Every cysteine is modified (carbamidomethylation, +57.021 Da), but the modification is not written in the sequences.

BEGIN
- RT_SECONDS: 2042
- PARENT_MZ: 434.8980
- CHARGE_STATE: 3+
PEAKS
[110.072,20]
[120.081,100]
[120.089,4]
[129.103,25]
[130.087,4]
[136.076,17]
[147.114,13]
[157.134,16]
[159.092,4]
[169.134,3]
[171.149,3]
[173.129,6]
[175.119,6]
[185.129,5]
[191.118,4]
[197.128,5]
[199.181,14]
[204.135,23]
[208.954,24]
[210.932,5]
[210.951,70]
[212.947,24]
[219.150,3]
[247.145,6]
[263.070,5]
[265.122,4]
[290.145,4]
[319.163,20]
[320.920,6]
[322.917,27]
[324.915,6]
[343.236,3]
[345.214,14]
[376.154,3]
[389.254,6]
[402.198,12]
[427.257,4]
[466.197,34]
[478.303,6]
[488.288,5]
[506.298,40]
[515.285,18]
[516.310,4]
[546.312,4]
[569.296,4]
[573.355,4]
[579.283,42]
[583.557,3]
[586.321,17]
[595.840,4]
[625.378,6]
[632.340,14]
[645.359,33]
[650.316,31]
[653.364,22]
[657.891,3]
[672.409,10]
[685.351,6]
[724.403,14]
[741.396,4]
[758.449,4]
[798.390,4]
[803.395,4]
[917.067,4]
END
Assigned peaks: 147.114 y1 +K | 204.135 y2 +G | 319.163 y3 +D | 466.197 y4 +M(ox) | 579.283 y5 +L | 290.145 y5++ | 650.316 y6 +A | 343.236 b3 +KIT | 506.298 b4 +Y | 653.364 b5 +F | 724.403 b6 +A | 129.103 y1-H2O | 130.087 y1-NH3 | 402.198 y4-CH4SO | 515.285 y5-CH4SO | 586.321 y6-CH4SO | 488.288 b4-H2O | 478.303 a4 | 157.134 int AL-CO | 185.129 int AL | 263.070 int M(ox)D | 265.122 int TY | 376.154 int LM(ox)D | 120.081 imm F | 136.076 imm Y
Possible peptides:
1) KITYFALM(ox)DGK - 99%
Mods: oxidation on M8 | Formula: C60H95N13O17S | Monoisotopic mass: 1301.6690 Da | Matched intensity: 56% | Bonds covered: 8 of 10 | Source protein: DnaJ homolog subfamily C member 14 (DNAJC14, Q6Y2X3) | Position in protein: 583-593 | Species: Homo sapiens | Precursor neutral mass: 1301.672 Da | Residues the ladder does not order: K1-T3

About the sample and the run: The biological source of the sample is Homo sapiens. Method used for fragmentation: HCD.